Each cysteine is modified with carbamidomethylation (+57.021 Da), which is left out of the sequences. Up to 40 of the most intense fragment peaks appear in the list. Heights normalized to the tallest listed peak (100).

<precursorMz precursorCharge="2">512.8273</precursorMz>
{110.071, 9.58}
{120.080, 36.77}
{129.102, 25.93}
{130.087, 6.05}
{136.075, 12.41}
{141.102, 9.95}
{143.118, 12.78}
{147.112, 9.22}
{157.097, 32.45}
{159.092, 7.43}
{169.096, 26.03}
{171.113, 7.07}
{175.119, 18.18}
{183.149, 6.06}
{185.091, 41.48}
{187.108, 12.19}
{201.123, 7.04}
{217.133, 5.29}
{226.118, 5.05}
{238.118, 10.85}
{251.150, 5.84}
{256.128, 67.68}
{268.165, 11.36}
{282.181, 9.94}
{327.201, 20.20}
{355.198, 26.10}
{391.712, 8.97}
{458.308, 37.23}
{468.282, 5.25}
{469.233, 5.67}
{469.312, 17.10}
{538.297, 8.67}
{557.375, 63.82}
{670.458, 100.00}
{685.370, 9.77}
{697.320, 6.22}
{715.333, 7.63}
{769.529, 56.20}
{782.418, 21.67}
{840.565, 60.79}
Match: SPAVIVGLLR
How sure: very high
Alternatives: none in contention
Modifications: none; Theoretical neutral mass: 1023.6441 Da; Precursor mass error: -3.9 ppm; Protein: D-3-phosphoglycerate dehydrogenase (Phgdh, G3HP75); Protein's organism: Cricetulus griseus; Peptide ends: one end was not made by the enzyme; Residues the ladder does not order: G7-L9
Matched peaks:
m/z 175.119: y1
m/z 458.308: y4
m/z 557.375: y5
m/z 670.458: y6
m/z 769.529: y7
m/z 840.565: y8
m/z 469.312: y9++
m/z 185.091: b2
m/z 256.128: b3
m/z 355.198: b4
m/z 468.282: b5
m/z 238.118: b3-H2O
m/z 157.097: a2
m/z 327.201: a4
m/z 141.102: int. PA-CO
m/z 143.118: int. AV-CO
m/z 169.096: int. PA
m/z 171.113: int. AV
m/z 268.165: int. PAV

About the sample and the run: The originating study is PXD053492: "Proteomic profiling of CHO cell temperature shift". Taxonomy: Cricetulus griseus. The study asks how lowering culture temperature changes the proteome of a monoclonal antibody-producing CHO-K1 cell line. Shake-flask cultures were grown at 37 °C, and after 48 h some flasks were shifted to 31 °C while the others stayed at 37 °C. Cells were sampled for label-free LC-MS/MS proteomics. Sample conditions: strain: CHO-K1 (monoclonal antibody producing); material: cells; medium: SFM-II; treatment: temperature shift to 31 °C. Enzyme: trypsin. How were the spectra acquired? On Orbitrap Eclipse, using HCD.